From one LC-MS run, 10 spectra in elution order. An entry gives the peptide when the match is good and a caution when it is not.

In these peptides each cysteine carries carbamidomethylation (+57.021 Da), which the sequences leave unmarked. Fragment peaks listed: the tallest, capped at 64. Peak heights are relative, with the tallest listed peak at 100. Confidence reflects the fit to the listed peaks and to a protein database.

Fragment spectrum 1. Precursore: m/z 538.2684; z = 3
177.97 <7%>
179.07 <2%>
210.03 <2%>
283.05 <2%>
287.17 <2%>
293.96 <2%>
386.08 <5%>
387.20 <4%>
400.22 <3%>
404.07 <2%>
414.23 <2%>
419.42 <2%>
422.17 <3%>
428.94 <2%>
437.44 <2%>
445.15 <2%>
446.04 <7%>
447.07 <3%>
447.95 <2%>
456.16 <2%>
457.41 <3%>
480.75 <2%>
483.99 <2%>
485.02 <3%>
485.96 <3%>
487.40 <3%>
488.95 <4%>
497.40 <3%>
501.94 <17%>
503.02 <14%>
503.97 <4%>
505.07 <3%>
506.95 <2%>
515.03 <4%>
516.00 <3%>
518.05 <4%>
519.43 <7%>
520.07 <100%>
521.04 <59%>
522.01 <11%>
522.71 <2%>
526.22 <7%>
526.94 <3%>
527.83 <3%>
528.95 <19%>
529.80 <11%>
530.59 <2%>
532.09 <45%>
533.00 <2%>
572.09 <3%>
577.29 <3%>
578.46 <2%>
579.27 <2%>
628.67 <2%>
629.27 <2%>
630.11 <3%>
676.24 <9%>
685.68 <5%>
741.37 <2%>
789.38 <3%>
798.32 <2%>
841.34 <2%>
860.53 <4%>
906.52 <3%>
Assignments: no ion series assigned
Interpretation: no peptide assigned

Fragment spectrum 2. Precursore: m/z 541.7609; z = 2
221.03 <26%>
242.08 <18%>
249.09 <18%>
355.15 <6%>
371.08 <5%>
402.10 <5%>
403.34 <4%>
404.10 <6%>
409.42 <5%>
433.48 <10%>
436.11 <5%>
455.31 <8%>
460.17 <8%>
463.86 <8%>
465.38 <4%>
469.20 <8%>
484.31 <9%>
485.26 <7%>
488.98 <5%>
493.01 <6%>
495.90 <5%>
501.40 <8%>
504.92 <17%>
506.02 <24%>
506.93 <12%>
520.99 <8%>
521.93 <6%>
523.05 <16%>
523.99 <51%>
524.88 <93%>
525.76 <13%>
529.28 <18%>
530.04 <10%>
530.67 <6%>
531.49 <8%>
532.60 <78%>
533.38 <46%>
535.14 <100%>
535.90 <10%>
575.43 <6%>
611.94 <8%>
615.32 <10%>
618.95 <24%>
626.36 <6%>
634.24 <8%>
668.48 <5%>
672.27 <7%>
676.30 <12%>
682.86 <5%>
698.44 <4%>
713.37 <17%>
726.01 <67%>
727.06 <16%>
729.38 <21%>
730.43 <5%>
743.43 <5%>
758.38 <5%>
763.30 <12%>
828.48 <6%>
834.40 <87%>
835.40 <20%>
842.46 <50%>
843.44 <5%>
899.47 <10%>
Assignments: 404.10 = y3 +WAK, 634.24 = y5 +ET, 763.30 = y6 +E, 834.40 = y7 +A, 249.09 = b2 +TF, 221.03 = a2, 532.60 = p-H2O++, 835.40 = y7 isotope
Interpretation: TFAEETWAK, toss-up, 60% / anything else, toss-up, 40%

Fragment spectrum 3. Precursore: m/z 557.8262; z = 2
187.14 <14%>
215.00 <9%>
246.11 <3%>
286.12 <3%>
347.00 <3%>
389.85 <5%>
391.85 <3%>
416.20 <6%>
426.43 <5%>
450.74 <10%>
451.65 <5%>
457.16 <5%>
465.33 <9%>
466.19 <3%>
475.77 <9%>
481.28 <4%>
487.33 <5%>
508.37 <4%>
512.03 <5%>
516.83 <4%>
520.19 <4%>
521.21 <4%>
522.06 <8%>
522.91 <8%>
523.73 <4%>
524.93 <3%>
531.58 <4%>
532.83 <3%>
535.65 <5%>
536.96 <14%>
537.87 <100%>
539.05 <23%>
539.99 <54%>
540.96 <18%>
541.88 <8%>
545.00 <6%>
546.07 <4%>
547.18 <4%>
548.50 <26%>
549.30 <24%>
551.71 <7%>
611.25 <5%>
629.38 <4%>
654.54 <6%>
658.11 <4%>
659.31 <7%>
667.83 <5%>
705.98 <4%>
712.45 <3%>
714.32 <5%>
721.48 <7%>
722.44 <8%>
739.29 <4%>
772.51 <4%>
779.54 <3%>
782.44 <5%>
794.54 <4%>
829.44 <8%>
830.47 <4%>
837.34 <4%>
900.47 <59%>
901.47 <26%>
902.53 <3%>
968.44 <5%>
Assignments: 246.11 = y2 +VK, 416.20 = y4 +GL, 829.44 = y8, 900.47 = y9 +A, 450.74 = y9++, 215.00 = b2 +TI, 286.12 = b3 +A, 457.16 = b5 +GN, 968.44 = b10, 739.29 = b8-NH3, 187.14 = a2, 548.50 = p-H2O++, 830.47 = y8 isotope, 901.47 = y9 isotope
Interpretation: TIAGNLEGLVK, very likely, 90%

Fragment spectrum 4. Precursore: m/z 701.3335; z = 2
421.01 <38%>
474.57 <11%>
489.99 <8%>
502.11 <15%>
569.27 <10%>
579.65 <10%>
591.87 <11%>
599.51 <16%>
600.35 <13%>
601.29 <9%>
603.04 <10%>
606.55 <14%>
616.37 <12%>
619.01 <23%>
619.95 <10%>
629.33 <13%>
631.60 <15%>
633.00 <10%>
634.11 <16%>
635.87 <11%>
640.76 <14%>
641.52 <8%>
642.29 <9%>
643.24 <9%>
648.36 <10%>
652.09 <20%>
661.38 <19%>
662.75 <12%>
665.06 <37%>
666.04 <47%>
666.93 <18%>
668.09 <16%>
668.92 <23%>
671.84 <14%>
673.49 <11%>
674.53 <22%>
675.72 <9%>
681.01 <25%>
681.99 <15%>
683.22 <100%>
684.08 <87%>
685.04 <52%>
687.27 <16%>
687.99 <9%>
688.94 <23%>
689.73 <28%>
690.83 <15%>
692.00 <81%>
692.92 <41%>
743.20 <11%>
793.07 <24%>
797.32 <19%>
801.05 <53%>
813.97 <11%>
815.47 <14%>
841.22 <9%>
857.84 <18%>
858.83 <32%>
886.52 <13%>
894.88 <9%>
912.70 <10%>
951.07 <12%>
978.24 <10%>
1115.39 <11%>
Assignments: no ion series assigned
Interpretation: unidentified

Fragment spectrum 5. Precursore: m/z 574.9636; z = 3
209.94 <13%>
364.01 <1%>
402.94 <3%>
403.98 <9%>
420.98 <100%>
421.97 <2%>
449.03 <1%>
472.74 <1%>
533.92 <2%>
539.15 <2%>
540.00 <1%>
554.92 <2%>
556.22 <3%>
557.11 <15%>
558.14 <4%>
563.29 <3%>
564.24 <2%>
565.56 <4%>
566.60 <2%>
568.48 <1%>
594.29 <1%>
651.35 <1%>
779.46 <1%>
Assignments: no ion series assigned
Interpretation: unassigned

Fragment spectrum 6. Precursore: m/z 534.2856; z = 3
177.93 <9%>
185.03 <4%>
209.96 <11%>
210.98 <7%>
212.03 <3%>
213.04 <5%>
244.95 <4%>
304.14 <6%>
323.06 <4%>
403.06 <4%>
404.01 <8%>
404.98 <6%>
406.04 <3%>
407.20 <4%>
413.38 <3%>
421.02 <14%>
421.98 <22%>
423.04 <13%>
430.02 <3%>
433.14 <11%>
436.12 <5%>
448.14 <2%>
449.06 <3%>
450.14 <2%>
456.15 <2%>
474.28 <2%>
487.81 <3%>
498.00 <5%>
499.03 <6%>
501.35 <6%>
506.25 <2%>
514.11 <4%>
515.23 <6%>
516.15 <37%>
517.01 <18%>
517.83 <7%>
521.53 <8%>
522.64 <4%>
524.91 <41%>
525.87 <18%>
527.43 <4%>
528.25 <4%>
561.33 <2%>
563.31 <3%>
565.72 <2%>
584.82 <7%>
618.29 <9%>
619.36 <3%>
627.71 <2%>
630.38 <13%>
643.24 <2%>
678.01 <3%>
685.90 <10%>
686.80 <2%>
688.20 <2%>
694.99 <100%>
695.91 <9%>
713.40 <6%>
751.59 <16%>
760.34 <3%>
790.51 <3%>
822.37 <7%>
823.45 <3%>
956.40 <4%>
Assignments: 304.14 = y2 +ER, 433.14 = y3 +E, 760.34 = y6 +DLV, 630.38 = y10++, 694.99 = y11++ +E, 751.59 = y12++ +L, 213.04 = b2 +VL, 713.40 = b6, 956.40 = b8 +KD, 584.82 = b10++ +LV, 515.23 = y4-NH3, 685.90 = y11-H2O++, 421.02 = b7++ or y10+++
Interpretation: VLEEEIKDLVEER, near certain, 99%

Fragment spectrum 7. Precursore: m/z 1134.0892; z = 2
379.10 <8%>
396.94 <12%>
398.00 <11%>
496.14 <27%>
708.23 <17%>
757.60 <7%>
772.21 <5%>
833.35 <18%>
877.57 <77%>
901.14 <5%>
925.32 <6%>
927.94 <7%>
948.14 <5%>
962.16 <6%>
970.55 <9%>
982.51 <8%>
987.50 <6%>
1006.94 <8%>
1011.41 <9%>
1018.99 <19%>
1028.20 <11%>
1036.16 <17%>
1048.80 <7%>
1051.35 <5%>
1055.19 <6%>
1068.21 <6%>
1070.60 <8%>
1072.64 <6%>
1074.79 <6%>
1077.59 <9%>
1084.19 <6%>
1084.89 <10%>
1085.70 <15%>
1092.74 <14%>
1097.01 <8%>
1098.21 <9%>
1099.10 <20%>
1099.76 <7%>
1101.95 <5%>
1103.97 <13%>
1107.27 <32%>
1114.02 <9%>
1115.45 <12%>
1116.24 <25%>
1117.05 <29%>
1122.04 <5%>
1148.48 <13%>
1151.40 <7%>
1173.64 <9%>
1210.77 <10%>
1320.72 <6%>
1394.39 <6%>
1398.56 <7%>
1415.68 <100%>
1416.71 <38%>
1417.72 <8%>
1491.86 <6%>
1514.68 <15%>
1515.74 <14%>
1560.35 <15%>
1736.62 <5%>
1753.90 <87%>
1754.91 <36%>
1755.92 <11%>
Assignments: 833.35 = y6, 1148.48 = y9 +AED, 1415.68 = y12 +PAV, 708.23 = y12++, 1514.68 = y13 +V, 1753.90 = y16 +PAA, 877.57 = y16++, 970.55 = y18++ +SV, 1398.56 = y12-NH3, 496.14 = b5-H2O, 1077.59 = y8 or y20++, 1416.71 = y12 isotope, 1515.74 = y13 isotope, 1754.91 = y16 isotope
Interpretation: [Acetyl]-ATLSVPAAVPAVAEDCEQLRK, very likely, 90%

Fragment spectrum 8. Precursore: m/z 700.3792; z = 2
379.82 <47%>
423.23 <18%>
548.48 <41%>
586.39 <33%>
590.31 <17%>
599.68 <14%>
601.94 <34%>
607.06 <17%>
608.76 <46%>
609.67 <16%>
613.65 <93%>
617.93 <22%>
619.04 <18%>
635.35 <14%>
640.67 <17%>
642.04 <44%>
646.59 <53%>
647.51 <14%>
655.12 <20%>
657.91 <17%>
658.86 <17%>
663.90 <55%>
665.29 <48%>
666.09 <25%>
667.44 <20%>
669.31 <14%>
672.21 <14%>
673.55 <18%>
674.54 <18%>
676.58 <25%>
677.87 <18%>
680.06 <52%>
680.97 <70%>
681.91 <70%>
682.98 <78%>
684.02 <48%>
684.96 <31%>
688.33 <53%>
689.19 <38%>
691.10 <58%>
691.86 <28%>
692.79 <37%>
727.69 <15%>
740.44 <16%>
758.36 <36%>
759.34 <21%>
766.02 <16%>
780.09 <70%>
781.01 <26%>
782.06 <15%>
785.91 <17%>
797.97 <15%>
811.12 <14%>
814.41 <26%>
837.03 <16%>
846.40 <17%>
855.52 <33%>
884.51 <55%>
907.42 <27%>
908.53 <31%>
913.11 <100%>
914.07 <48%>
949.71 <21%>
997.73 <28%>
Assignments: no ion series assigned
Interpretation: not identified

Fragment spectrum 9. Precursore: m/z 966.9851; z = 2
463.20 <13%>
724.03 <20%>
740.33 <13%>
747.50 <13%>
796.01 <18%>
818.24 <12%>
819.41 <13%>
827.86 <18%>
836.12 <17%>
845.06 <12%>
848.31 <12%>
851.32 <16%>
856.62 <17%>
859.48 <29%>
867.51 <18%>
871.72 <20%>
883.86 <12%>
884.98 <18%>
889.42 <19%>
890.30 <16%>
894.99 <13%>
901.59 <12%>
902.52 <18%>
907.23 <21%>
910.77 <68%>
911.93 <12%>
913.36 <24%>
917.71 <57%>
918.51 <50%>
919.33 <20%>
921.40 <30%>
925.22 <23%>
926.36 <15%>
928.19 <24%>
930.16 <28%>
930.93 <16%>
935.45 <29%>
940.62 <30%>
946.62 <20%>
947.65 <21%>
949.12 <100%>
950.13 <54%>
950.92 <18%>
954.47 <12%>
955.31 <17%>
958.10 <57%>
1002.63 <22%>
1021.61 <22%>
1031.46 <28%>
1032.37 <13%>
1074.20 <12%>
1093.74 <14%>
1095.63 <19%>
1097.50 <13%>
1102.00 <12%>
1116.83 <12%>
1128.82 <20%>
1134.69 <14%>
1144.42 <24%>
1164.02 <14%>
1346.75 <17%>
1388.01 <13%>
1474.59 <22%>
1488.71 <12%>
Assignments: 747.50 = y6, 818.24 = y7 +A, 889.42 = y8 +A, 1031.46 = y10 +AA, 1144.42 = y11 +I, 1346.75 = y13 +SD, 1474.59 = y14 +Q, 845.06 = y16++ +TL, 902.52 = b8, 955.31 = b9-H2O, 1097.50 = b11-H2O, 958.10 = p-H2O++, 1032.37 = y10 isotope
Interpretation: FPTLQSDIAAAANESLER, likely, 65% / anything else, long shot, 35%

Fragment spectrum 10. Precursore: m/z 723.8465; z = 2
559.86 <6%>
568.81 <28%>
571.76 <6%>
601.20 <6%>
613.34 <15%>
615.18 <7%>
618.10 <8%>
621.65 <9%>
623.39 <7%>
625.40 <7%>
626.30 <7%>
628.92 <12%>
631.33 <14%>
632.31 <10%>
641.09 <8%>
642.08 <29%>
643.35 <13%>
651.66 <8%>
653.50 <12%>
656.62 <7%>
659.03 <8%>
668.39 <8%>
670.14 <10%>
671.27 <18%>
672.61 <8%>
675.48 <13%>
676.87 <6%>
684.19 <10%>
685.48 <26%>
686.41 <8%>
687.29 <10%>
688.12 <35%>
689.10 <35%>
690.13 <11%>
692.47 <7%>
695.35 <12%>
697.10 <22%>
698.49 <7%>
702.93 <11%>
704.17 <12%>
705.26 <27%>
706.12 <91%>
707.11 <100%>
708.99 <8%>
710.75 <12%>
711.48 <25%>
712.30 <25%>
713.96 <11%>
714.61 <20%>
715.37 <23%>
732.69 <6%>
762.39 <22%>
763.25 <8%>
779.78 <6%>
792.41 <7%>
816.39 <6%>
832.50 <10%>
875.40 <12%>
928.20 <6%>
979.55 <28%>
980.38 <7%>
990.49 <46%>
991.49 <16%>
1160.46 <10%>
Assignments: 631.33 = y5, 762.39 = y6 +M, 875.40 = y7 +L, 990.49 = y8 +D, 1160.46 = y10 +GI, 816.39 = b8, 613.34 = y5-H2O, 763.25 = y6 isotope, 991.49 = y8 isotope
Interpretation: NGDGIDLMDDILR, likely, 75% / anything else, long shot, 25%

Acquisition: Protease for the digest: trypsin. Frag. method: CID. Fragment tolerance: 0.5 m/z.